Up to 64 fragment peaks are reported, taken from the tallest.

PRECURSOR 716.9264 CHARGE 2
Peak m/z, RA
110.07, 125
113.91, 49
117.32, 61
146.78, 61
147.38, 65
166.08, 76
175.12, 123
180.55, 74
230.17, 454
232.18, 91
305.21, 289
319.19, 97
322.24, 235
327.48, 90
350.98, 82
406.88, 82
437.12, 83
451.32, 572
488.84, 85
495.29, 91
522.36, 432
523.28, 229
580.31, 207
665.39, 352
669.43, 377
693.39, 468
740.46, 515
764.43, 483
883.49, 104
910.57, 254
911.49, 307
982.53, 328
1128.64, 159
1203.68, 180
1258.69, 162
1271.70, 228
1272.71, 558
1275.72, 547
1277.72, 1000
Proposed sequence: (+304.21)-W(+31.99)GIAFAK(+304.21)
Confidence in the match: 0.90
Other possibilities: none
Monoisotopic mass: 1431.8371 Da; Matched intensity: 51%; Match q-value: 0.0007; Protein's organism: Mus musculus; Neutral mass: 1431.838 Da; Residues whose order the peaks leave open: none
Labelled peaks:
m/z 451.32: y1
m/z 522.36: y2
m/z 669.43: y3
m/z 740.46: y4
m/z 910.57: y6
m/z 523.28: b1
m/z 580.31: b2
m/z 693.39: b3
m/z 764.43: b4
m/z 911.49: b5
m/z 982.53: b6
m/z 495.29: a1
m/z 665.39: a3
m/z 883.49: a5
m/z 305.21: tag ion

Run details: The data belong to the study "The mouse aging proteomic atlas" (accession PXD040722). The material is from Mus musculus. Enzyme: trypsin. The instrument was Orbitrap Fusion Lumos.